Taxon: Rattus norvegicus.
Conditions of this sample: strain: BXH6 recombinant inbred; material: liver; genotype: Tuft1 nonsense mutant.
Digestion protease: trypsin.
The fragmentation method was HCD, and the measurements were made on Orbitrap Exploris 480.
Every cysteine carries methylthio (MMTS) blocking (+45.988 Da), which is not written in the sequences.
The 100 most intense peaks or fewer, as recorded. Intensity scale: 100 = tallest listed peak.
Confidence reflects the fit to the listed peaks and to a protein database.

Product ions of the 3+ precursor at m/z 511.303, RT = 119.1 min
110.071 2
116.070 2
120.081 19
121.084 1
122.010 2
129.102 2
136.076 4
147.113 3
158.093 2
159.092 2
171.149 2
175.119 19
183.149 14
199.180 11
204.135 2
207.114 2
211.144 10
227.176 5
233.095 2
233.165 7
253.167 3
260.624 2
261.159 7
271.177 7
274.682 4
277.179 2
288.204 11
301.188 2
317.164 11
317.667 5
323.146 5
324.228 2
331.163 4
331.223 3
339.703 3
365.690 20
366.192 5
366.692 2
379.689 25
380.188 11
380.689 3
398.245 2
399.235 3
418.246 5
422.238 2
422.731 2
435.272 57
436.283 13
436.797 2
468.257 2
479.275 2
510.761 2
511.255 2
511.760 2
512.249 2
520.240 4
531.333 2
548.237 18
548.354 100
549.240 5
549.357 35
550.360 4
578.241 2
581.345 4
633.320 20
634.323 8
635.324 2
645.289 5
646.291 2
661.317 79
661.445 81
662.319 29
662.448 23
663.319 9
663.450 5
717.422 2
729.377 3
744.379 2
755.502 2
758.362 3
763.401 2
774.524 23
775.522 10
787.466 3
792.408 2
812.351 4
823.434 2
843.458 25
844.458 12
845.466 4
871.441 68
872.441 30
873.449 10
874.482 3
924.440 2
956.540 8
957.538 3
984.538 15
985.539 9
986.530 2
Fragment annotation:
| m/z | ion |
|---|---|
| 120.081 | immonium F |
| 121.084 | immonium F 13C |
| 158.093 | y(1)-NH3+ |
| 175.119 | y(1)+ |
| 183.149 | int. LP-CO |
| 199.180 | int. LI-CO |
| 211.144 | int. LP |
| 227.176 | int. LI |
| 233.165 | int. IF-CO |
| 253.167 | b(2)-NH3+ |
| 261.159 | int. IF |
| 271.177 | y(2)-NH3+ |
| 274.682 | y(4)++ |
| 288.204 | y(2)+ |
| 324.228 | int. LPL |
| 331.163 | b(5)++ |
| 331.223 | y(5)++ |
| 379.689 | b(6)++ |
| 380.188 | b(6)++ 13C |
| 380.689 | b(6)++ 13C2 |
| 399.235 | b(3)+ |
| 418.246 | y(3)-NH3+ |
| 435.272 | y(3)+ |
| 520.240 | a(4)+ |
| 531.333 | y(4)-NH3+ |
| 548.237 | b(4)+ |
| 548.354 | y(4)+ |
| 549.240 | b(4)+ 13C |
| 549.357 | y(4)+ 13C |
| 550.360 | y(4)+ 13C2 |
| 633.320 | a(5)+ |
| 634.323 | a(5)+ 13C |
| 635.324 | a(5)+ 13C2 |
| 661.317 | b(5)+ |
| 661.445 | y(5)+ |
| 662.319 | b(5)+ 13C |
| 662.448 | y(5)+ 13C |
| 663.319 | b(5)+ 13C2 |
| 663.450 | y(5)+ 13C2 |
| 758.362 | b(6)+ |
| 774.524 | y(6)+ |
| 775.522 | y(6)+ 13C |
| 956.540 | a(8)+ |
| 957.538 | a(8)+ 13C |
| 984.538 | b(8)+ |
| 985.539 | b(8)+ 13C |
Rank 1: LRECLPLIIFLR (0.99)
Mods: only the fixed ones | Molecular formula: C71H122N18O15S2 | Bond coverage: 9 of 11 | From protein: Small ribosomal subunit protein eS4 (Rps4x, P62703) | Taxon: Rattus norvegicus | Neutral mass: 1530.887 Da | Order not shown by the fragments: L1-E3